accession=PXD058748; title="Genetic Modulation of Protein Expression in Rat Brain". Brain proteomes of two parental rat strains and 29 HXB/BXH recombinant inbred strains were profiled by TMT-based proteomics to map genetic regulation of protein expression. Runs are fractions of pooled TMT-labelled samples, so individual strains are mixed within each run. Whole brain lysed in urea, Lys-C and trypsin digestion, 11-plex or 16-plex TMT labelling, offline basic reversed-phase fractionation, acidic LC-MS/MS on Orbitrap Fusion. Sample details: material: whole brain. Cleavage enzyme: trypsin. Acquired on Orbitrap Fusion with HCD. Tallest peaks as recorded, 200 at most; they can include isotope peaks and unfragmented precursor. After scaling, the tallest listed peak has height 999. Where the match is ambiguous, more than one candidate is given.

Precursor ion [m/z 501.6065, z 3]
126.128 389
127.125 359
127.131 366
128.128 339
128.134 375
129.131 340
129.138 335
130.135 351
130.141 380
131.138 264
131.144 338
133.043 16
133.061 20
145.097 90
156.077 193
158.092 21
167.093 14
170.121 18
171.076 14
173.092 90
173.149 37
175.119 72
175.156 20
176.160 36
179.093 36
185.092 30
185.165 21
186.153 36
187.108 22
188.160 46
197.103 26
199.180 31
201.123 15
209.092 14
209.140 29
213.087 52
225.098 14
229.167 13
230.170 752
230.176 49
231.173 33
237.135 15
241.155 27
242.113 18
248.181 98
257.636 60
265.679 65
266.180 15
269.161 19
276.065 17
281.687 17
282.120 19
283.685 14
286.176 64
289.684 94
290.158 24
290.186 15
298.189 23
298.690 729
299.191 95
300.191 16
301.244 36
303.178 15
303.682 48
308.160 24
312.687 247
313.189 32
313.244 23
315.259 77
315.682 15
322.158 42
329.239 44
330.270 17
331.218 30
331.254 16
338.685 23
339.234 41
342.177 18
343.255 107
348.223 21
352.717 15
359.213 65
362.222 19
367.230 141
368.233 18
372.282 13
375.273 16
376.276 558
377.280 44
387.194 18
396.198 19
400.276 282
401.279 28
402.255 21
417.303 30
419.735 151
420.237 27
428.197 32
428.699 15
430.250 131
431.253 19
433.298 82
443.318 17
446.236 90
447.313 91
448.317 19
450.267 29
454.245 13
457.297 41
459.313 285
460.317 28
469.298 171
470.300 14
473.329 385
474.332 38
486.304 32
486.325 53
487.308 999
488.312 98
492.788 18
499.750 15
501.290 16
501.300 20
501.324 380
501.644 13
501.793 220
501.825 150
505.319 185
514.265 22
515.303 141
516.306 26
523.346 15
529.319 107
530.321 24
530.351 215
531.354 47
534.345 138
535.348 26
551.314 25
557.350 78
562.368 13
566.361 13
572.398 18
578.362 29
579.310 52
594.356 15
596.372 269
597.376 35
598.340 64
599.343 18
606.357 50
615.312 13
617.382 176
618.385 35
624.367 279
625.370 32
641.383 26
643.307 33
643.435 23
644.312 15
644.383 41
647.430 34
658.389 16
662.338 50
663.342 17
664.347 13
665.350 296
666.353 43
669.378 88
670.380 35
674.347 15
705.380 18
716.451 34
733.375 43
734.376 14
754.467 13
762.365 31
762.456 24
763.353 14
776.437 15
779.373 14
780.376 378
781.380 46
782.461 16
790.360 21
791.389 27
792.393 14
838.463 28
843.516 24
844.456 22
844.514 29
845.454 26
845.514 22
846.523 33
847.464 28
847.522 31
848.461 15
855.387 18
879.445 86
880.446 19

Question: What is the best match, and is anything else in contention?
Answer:
1) [TMT6plex]-IGSHVDC[Carbamidomethyl]EK[TMT6plex], very strong

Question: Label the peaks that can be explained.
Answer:
| m/z | ion |
|---|---|
| 126.128 | reporter ion |
| 127.125 | reporter ion |
| 127.131 | reporter ion |
| 128.128 | reporter ion |
| 128.134 | reporter ion |
| 129.131 | reporter ion |
| 129.138 | reporter ion |
| 130.135 | reporter ion |
| 130.141 | reporter ion |
| 131.138 | reporter ion |
| 131.144 | reporter ion |
| 133.043 | imm. C(cam) |
| 197.103 | internal-SH-CO |
| 209.140 | internal-HV-CO |
| 225.098 | internal-SH |
| 230.170 | whole tag |
| 231.173 | whole tag isotope |
| 237.135 | internal-HV |
| 276.065 | internal-DC[Carbamidomethyl] |
| 282.120 | internal-GSH |
| 303.682 | b4-H2O++ |
| 312.687 | b4++ |
| 313.189 | b4++ isotope |
| 315.259 | a1 |
| 343.255 | b1 |
| 362.222 | b5++ |
| 372.282 | a2 |
| 376.276 | y1 |
| 377.280 | y1 isotope |
| 400.276 | b2 |
| 401.279 | b2 isotope |
| 419.735 | b6++ |
| 420.237 | b6++ isotope |
| 459.313 | a3 |
| 460.317 | a3 isotope |
| 469.298 | b3-H2O |
| 470.300 | b3-H2O isotope |
| 487.308 | b3 |
| 488.312 | b3 isotope |
| 499.750 | b7++ |
| 505.319 | y2 |
| 596.372 | a4 |
| 597.376 | a4 isotope |
| 606.357 | b4-H2O |
| 624.367 | b4 |
| 625.370 | b4 isotope |
| 665.350 | y3 |
| 666.353 | y3 isotope |
| 762.365 | y4-H2O |
| 763.353 | y4-NH3 |
| 780.376 | y4 |
| 781.380 | y4 isotope |
| 838.463 | b6 |
| 879.445 | y5 |
| 880.446 | y5 isotope |

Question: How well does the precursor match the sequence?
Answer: The m/z should be 501.6061 in theory, so the error is +0.8 ppm.

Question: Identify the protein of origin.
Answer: Caspase-9 (Casp9, A0A9K3Y7W8), residues 219 to 227; number of other genes with the same peptide: 2.

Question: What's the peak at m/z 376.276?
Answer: What appears at m/z 376.276 is y1, namely the last residue (K), charge 1+.